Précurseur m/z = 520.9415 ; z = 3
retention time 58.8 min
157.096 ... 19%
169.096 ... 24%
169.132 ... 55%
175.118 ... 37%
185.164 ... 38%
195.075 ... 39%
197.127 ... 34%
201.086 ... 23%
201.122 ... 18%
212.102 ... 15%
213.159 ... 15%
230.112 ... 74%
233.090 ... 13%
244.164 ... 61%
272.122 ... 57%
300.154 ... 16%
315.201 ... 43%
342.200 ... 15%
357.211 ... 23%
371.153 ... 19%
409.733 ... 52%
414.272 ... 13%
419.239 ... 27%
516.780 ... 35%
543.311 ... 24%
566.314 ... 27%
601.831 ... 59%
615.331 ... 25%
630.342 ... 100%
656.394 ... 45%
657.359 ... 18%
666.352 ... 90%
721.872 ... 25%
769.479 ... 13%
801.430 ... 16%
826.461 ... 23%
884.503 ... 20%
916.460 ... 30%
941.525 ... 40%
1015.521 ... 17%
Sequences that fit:
1) TQEAVVDAVGRPYR: fairly confident, 90%
Modifications: none; Molecular formula: C67H109N21O22; Intensity explained: 37%; Protein: Threonine synthase (thrC1, D8PE89); Protein positions: 378-391; Precursor neutral mass: 1559.803 Da
Interpreted peaks: {"666.352": "y12++", "230.112": "b2", "601.831": "y11++", "409.733": "y7++", "175.118": "y1", "516.780": "y9++", "916.460": "y8-NH3", "566.314": "y10++", "721.872": "y13-NH3++", "1015.521": "y9-NH3", "300.154": "internal EAV", "801.430": "y7-NH3", "212.102": "b2-H2O"}

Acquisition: The biological source of the sample is Nitrospira marina Nb-295. Nitrospira marina Nb-295 genome was analysed and its physiology tested; the proteome was compared between cultures grown at atmospheric O2 (~200 µM) and O2-limiting conditions (~5.6 µM). Cells were harvested in exponential growth from replicate cultures of each treatment and analysed by shotgun proteomics with spectral counting. Experimental condition: strain: Nb-295; material: cells. The peptides come from proteins digested with trypsin. Spectrometer: Q Exactive.